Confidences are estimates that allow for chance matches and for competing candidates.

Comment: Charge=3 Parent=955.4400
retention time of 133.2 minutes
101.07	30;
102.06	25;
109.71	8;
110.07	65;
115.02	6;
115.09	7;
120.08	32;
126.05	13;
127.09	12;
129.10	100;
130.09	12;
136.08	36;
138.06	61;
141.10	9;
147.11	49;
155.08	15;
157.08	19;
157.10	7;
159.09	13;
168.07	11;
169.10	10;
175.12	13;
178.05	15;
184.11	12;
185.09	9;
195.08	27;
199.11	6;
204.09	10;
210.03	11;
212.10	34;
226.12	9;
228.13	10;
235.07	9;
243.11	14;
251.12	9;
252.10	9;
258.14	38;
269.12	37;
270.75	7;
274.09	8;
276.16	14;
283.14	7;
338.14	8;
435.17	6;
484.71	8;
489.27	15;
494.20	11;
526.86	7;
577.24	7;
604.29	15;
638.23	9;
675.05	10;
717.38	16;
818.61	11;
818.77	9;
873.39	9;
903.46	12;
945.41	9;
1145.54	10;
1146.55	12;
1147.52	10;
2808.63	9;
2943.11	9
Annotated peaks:
- 129.10: y1-H2O
- 110.07: immonium H
- 147.11: y1
- 258.14: y2-H2O
- 269.12: b3
- 136.08: immonium Y
- 212.10: b2
- 120.08: immonium F
- 101.07: immonium Q
- 195.08: b2-NH3
- 102.06: immonium E
- 717.38: y6
- 489.27: y4
- 155.08: PG internal
- 243.11: NQ internal
- 276.16: y2
- 159.09: immonium W
- 127.09: PG-CO internal
- 130.09: y1-NH3
- 1146.55: y9
- 184.11: a2
- 903.46: y7
- 494.20: b5-NH3
- 252.10: b3-NH3
- 945.41: b9
- 251.12: b3-H2O
- 577.24: YEHF internal
Best hit: NPGNQAAYEHFETMKN[Deamidated]QWIDNVEK
Est. probability: 0.45
Also possible: NPGNQAAYEHFETMKNQ[Deamidated]WIDNVEK (0.25); NPGNQAAYEHFETMKNQWIDNVEK isolated at M+1 (0.15)
Source protein: Vinculin (VCL, P18206)
Protein positions: 685-708
Protein's organism: Homo sapiens
Neutral mass: 2863.298 Da

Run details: Sample organism: Homo sapiens. The sample: material: peripheral blood mononuclear cells; treatment: inflammatory stimulation plus dexamethasone; extract: cytoplasmic proteins. Digestion protease: trypsin. Fragmentation = HCD.